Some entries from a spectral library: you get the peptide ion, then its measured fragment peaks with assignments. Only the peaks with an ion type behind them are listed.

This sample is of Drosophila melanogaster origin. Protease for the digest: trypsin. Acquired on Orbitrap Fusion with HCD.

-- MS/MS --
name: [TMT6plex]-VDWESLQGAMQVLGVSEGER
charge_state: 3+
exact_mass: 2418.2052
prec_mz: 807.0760
m/z;I;Ion
175.118;23;y(1)
230.168;42;cleaved tag
242.148;10;internal LQ
257.124;11;internal QGA
260.104;18;internal MQ
361.182;22;y(3)
444.264;28;b(2)
577.256;30;y(5)
733.346;84;y(7)
759.386;43;b(4)
828.408;34;b(5)-H2O
846.425;100;b(5)
941.493;14;b(6)-H2O
945.499;30;y(9)
959.501;30;b(6)
1073.553;20;y(10)
1087.560;18;b(7)
1144.581;16;b(8)
1145.585;18;b(8) isotope
1204.595;12;y(11)
1215.617;21;b(9)
How sure: 0.99

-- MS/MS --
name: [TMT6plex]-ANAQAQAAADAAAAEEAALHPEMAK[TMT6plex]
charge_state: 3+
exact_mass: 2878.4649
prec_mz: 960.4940
m/z;I;Ion
230.170;34;cleaved tag
258.108;5;internal AAD
301.206;4;b(1)
329.145;7;internal AAAD
376.275;18;y(1)
402.727;4;y(5)++
415.249;5;b(2)
447.312;10;y(2)
462.251;9;y(6)-H2O++
486.286;6;b(3)
578.352;15;y(3)
614.344;21;b(4)
685.381;13;b(5)
707.394;10;y(4)
804.447;100;y(5)
813.440;21;b(6)
884.477;14;b(7)
923.495;7;y(6)-H2O
941.505;14;y(6)
955.513;13;b(8)
1026.551;6;b(9)
1141.578;13;b(10)
1212.614;8;b(11)
1283.650;10;b(12)
1354.687;6;b(13)
How sure: 0.99

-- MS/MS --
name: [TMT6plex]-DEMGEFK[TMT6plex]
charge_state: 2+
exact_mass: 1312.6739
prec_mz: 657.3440
m/z;I;Ion
120.081;3;Imm-F
230.170;100;cleaved tag
317.201;4;a(1)
345.196;39;b(1)
376.275;43;y(1)
446.244;20;a(2)
474.239;39;b(2)
523.343;29;y(2)
577.284;7;a(3)
605.279;19;b(3)
648.337;9;p-H2O++
652.385;7;y(3)
662.300;15;b(4)
709.407;27;y(4)
763.348;16;a(5)
791.343;46;b(5)
840.447;21;y(5)
910.417;8;a(6)
938.411;18;b(6)
951.477;5;y(6)-H2O
969.489;22;y(6)
How sure: 0.99

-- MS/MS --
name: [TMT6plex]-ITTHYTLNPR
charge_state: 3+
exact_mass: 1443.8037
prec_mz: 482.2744
m/z;I;Ion
136.076;46;Imm-Y
175.119;11;y(1)
230.170;19;cleaved tag
237.123;5;internal YT-CO
255.145;47;y(2)-NH3
265.118;6;internal YT
272.172;25;y(2)
273.135;5;internal HY-CO
301.129;5;internal HY
315.259;13;a(1)
332.703;7;b(4)-H2O++
341.708;18;b(4)++
343.254;26;b(1)
369.188;18;y(3)-NH3
386.215;11;y(3)
426.292;10;b(2)-H2O
444.302;50;b(2)
450.738;5;y(7)++
464.758;9;b(6)-H2O++
473.764;5;b(6)++
499.299;33;y(4)
517.355;23;a(3)
527.340;43;b(3)-H2O
545.350;100;b(3)
600.347;88;y(5)
654.415;13;a(4)
682.410;20;b(4)
745.401;11;y(6)-H2O
763.411;73;y(6)
How sure: 0.99